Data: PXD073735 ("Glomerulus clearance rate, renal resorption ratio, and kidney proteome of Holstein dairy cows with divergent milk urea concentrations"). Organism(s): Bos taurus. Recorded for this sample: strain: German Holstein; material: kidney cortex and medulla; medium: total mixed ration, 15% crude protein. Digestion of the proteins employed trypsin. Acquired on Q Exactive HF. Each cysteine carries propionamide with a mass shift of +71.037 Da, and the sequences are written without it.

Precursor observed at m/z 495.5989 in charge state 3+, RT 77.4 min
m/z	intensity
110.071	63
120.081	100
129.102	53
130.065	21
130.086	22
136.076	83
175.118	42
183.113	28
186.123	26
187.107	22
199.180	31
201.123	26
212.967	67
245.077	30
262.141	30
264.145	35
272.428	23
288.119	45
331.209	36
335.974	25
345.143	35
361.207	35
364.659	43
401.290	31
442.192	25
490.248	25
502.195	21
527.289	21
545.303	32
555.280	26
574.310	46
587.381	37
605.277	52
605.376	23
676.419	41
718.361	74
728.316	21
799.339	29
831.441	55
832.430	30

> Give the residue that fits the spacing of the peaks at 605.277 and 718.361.
The gap equals 113.084 and corresponds to leucine or isoleucine (L/I), which has a residue mass of 113.084.

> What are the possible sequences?
TENPLVLIDEVDK (prob. 99%)

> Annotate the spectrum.
m/z 129.102: y1-H2O
m/z 130.086: y1-NH3
m/z 262.141: y2
m/z 345.143: b3
m/z 361.207: y3
m/z 442.192: b4
m/z 490.248: y4
m/z 555.280: b5
m/z 605.277: y5
m/z 718.361: y6
m/z 831.441: y7

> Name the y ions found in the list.
y2, y3, y4, y5, y6 and y7.

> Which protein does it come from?
Lon protease homolog, mitochondrial (LONP1, Q59HJ6), residues 583 to 595.